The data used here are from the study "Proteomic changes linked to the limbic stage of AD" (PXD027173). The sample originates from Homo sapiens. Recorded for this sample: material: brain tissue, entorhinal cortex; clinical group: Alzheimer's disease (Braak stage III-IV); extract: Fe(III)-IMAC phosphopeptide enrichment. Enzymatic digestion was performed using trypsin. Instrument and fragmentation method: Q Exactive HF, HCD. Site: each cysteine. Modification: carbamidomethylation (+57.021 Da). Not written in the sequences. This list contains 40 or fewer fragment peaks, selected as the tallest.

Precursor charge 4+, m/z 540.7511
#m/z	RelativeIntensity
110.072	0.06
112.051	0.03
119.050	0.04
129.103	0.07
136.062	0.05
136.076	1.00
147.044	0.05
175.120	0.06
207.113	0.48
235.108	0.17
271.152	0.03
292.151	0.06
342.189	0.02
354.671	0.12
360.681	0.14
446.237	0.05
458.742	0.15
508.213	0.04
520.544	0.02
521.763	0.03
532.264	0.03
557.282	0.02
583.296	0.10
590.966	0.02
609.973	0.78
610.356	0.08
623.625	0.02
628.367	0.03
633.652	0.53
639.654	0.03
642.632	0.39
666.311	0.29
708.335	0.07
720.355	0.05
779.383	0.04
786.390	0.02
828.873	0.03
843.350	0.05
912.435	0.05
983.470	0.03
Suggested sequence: YAGGRPPSYAGS[+79.9663]PVHHAAER (99%)
Modifications: phosphorylation on S12 | Calculated mass: 2158.9698 Da | Error: +2.5 ppm | Matched intensity: 60% | Protein match: SRC kinase signaling inhibitor 1 (SRCIN1, Q9C0H9) | Location: 332-351 | Organism: Homo sapiens | Precursor neutral mass: 2158.975 Da | Specificity: one end was not made by the enzyme
Labelled peaks: 110.072 (imm(H)), 136.076 (imm(Y)), 175.120 (y1), 207.113 (a2), 235.108 (b2), 271.152 (internal-GGR), 292.151 (y5++), 342.189 (internal-AGGR), 360.681 (y6++), 446.237 (y4), 458.742 (y8++), 521.763 (y10-H3PO4++), 557.282 (y11-H3PO4++), 583.296 (y5), 623.625 (y17+++), 642.632 (y18+++), 666.311 (y19+++), 720.355 (y6), 779.383 (y15-H3PO4++), 786.390 (b8)